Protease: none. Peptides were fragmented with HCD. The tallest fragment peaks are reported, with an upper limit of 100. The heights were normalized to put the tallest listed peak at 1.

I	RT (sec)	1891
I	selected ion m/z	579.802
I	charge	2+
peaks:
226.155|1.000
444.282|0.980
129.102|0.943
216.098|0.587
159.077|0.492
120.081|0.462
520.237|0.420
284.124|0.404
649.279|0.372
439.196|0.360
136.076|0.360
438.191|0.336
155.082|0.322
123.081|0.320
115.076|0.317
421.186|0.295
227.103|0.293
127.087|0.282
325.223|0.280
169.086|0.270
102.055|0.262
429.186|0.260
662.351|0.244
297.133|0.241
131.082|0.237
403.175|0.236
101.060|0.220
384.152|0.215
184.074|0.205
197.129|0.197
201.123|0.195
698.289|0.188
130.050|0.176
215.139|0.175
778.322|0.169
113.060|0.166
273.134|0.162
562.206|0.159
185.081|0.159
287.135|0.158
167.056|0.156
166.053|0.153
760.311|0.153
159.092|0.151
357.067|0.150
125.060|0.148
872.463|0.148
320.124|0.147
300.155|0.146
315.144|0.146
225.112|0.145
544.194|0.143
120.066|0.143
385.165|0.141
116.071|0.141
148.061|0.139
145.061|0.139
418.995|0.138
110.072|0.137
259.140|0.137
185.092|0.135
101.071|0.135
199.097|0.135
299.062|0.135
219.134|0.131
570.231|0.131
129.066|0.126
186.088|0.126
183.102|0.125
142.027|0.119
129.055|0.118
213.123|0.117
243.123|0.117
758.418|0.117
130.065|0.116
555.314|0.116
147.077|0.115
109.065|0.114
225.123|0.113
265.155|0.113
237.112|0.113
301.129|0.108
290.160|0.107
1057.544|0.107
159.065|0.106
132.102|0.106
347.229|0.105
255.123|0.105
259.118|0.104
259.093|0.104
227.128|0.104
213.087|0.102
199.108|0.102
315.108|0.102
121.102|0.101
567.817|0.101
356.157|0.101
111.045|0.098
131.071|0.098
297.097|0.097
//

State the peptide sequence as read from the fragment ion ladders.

In neutral form, the 2+ precursor at m/z 579.802 has a mass of 1157.589 Da.

y-ion ladder, read starting at the C-terminus, from H2O plus a proton (19.018):
y1 120.066: +101.048 = T
y2 219.134: +99.068 = V
y3 347.229: +128.095 = K
y4 444.282: +97.053 = P
y6 758.418: +314.136 = perhaps Q + W (order unknown)
y7 872.463: +114.045 = N
y? 1057.544: +185.081 = perhaps A + N, or G + Q (order unknown)
Remaining mass between the last y ion and MH+: 101.05 = T

b series, read from the N-terminus, starting from a proton (1.007):
b2 159.077: +158.070 = perhaps A + S, or G + T (order unknown)
b3 216.098: +57.021 = G
b4 287.135: +71.037 = A

Joining the ladders at b 159.077 and y 1057.544: 57.02 = G

That gives TGGAN[314.136]PKVT; these steps do not settle the rest.

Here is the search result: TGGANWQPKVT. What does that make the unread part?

- WQ: calculated 314.138, observed 314.136
Total: 1157.583 Da calculated, 1157.589 Da from the precursor.

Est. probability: 99%
Interpreted peaks: {"444.282": "y4", "216.098": "b3", "159.077": "b2", "325.223": "internal PKV", "102.055": "y1-H2O", "429.186": "internal NWQ", "131.082": "a2", "384.152": "b5-NH3", "201.123": "y2-H2O", "698.289": "b7-NH3", "287.135": "b4", "159.092": "imm(W)", "872.463": "y7", "120.066": "y1", "259.140": "a4", "101.071": "imm(Q)", "219.134": "y2", "570.231": "b6-NH3", "186.088": "internal GGA", "758.418": "y6", "555.314": "y5-NH3", "1057.544": "y10", "347.229": "y3"}